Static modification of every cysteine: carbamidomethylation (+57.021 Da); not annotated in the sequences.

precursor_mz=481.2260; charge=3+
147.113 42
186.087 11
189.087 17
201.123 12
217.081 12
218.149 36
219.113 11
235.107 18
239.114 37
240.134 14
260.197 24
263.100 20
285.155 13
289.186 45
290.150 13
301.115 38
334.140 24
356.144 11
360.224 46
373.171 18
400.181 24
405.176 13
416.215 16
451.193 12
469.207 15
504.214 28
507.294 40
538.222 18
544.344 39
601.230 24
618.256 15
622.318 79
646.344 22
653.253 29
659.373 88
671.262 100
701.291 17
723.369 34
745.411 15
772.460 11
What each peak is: y1 +K at 147.113; y2 +A at 218.149; y3 +A at 289.186; y4 +A at 360.224; y5 +F at 507.294; y6 +D at 622.318; y7 +T at 723.369; b3 +KED at 373.171; b4 +M at 504.214; b5 +N at 618.256; y2-NH3 at 201.123; b2-H2O at 240.134; b3-NH3 at 356.144; b5-NH3 at 601.230; b5-NH3²⁺ at 301.115; b6-H2O at 701.291; TD-CO internal at 189.087; TD internal at 217.081; FA internal at 219.113; DF-CO internal at 235.107; DF internal at 263.100; FAA internal at 290.150; DFA internal at 334.140; DFAA internal at 405.176
Proposed peptides: {"KEDMNTTDFAAAK": "very strong, 99%"}
Bonds covered: 10 of 12 | Source protein: Tetratricopeptide repeat-like domain-containing protein (B9G79_08960, A0A1Z3N895) | Measured neutral mass: 1440.656 Da | Residues the ladder does not order: K1-D3

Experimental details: Protease for the digest: trypsin. The spectra were recorded with HCD fragmentation.